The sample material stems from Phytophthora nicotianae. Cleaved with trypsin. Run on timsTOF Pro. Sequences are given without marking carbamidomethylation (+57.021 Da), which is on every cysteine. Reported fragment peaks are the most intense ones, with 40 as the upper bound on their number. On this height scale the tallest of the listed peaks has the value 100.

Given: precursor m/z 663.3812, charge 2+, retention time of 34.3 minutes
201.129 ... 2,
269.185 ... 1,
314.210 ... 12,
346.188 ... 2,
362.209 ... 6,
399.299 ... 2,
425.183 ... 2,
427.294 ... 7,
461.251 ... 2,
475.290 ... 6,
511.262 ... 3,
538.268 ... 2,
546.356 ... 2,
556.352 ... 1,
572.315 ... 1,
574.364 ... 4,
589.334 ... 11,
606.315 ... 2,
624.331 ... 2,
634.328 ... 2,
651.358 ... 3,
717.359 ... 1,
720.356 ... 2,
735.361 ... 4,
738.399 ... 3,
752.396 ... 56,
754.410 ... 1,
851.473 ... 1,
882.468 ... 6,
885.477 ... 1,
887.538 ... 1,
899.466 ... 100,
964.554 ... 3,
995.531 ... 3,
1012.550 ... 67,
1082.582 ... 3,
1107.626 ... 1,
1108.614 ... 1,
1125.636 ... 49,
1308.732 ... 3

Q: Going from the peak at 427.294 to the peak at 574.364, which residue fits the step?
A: A gap of 147.070 fits phenylalanine (F), residue mass 147.068.

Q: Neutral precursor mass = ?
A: 1324.748 Da, which is the difference m/z − 1.00728 multiplied by 2.

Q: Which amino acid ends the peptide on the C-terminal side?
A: K, lysine.

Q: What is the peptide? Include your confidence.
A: SIILFYNLSQK
Probability correct: 99%

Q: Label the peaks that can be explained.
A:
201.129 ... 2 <unassigned>,
269.185 ... 1 <unassigned>,
314.210 ... 12 <b3>,
346.188 ... 2 <unassigned>,
362.209 ... 6 <y3>,
399.299 ... 2 <a4>,
425.183 ... 2 <int(FYN)>,
427.294 ... 7 <b4>,
461.251 ... 2 <unassigned>,
475.290 ... 6 <y4>,
511.262 ... 3 <unassigned>,
538.268 ... 2 <int(LFYN)>,
546.356 ... 2 <unassigned>,
556.352 ... 1 <b5-H2O>,
572.315 ... 1 <unassigned>,
574.364 ... 4 <b5>,
589.334 ... 11 <y5>,
606.315 ... 2 <unassigned>,
624.331 ... 2 <unassigned>,
634.328 ... 2 <unassigned>,
651.358 ... 3 <unassigned>,
717.359 ... 1 <unassigned>,
720.356 ... 2 <unassigned>,
735.361 ... 4 <unassigned>,
738.399 ... 3 <unassigned>,
752.396 ... 56 <y6>,
754.410 ... 1 <unassigned>,
851.473 ... 1 <b7>,
882.468 ... 6 <unassigned>,
885.477 ... 1 <unassigned>,
887.538 ... 1 <unassigned>,
899.466 ... 100 <y7>,
964.554 ... 3 <b8>,
995.531 ... 3 <y8-NH3>,
1012.550 ... 67 <y8>,
1082.582 ... 3 <unassigned>,
1107.626 ... 1 <y9-H2O>,
1108.614 ... 1 <y9-NH3>,
1125.636 ... 49 <y9>,
1308.732 ... 3 <unassigned>